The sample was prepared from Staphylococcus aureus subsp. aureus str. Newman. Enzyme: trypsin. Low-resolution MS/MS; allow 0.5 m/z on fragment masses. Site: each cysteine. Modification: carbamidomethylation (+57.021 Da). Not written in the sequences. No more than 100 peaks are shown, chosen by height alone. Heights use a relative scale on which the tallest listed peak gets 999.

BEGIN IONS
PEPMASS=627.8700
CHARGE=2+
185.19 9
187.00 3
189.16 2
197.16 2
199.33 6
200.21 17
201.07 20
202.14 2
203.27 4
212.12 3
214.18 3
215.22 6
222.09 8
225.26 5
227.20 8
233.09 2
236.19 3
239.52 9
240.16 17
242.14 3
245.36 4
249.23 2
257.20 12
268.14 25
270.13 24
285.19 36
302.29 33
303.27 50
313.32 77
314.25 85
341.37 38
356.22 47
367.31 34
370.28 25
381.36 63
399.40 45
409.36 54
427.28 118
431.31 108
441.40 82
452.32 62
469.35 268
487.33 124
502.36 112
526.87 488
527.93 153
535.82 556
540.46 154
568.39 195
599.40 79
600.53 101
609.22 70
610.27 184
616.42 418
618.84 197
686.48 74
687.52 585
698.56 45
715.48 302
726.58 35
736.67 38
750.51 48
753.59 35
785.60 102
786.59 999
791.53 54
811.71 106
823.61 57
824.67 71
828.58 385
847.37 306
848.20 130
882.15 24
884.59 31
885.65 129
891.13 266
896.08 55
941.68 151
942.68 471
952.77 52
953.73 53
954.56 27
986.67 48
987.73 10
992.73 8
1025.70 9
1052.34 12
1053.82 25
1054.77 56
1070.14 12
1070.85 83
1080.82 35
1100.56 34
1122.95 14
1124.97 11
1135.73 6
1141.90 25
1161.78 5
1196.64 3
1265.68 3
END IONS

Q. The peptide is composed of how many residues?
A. 12 residues.

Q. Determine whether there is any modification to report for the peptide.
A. Yes, report a heavy SILAC label on K12.

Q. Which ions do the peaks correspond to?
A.
ion	m/z
y2	302.29
y4	487.33
y5	600.53
y6	687.52
y7	786.59
y8	885.65
y9	942.68
y10	1070.85
y10(2+)	535.82
b3	313.32
b4	370.28
b5	469.35
b6	568.39
b10	953.73
y3-NH3	356.22
y10-H2O(2+)	526.87
b5-NH3	452.32
b8-H2O	750.51
a5	441.40
a6	540.46
prec-H2O(2+)	618.84
b10+i	954.56

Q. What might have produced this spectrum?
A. IAQGVVSINAFK(+8.01)
Confidence in the match: high

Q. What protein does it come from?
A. Chorismate synthase (aroC, A6QH17), residues 243 to 254.

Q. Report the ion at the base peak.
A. The signal at m/z 786.59 is annotated y7: the last 7 residues (VSINAFK), charge 1+.

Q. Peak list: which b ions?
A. b3, b4, b5, b6 and b10.